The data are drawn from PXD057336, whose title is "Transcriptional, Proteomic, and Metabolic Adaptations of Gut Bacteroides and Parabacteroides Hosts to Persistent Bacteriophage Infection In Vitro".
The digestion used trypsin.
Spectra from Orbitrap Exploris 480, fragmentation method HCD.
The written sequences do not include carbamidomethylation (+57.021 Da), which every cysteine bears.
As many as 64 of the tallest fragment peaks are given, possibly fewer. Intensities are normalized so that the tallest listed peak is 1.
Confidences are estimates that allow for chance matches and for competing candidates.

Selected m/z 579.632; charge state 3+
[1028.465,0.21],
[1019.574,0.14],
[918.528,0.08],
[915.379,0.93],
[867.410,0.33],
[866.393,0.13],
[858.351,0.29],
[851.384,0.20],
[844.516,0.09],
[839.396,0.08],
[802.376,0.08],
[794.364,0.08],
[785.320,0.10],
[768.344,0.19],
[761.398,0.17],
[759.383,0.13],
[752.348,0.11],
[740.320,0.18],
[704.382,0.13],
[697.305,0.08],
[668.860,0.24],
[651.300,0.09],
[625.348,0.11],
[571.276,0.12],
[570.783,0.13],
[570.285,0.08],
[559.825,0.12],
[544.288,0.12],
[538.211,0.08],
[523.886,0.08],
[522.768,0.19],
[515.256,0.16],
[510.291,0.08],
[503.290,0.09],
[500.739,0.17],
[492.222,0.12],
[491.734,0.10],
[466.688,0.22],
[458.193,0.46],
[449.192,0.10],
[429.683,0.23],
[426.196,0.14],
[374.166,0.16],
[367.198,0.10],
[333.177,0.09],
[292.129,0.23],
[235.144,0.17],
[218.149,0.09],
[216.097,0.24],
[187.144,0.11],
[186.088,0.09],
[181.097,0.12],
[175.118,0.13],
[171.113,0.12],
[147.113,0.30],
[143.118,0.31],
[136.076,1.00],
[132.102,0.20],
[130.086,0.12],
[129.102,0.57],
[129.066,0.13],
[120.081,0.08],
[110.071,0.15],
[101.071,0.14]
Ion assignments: 147.113: y1 | 218.149: y2 | 503.290: y5 | 918.528: y9 | 1019.574: y10 | 510.291: y10(2+) | 559.825: y11(2+) | 625.348: y12(2+) | 668.860: y13(2+) | 704.382: y14(2+) | 761.398: y15(2+) | 216.097: b2 | 129.102: y1-H2O | 130.086: y1-NH3
Proposed peptides:
1. TNNASMVTSSLKN[Deamidated]AVAK 95%
PTMs: deamidation on N13
Elemental formula: C71H125N21O27S
Theoretical neutral mass: 1735.8774 Da
Bond coverage: 10 of 16
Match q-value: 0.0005
Order not shown by the fragments: T1-N2, S9-K12, N13-V15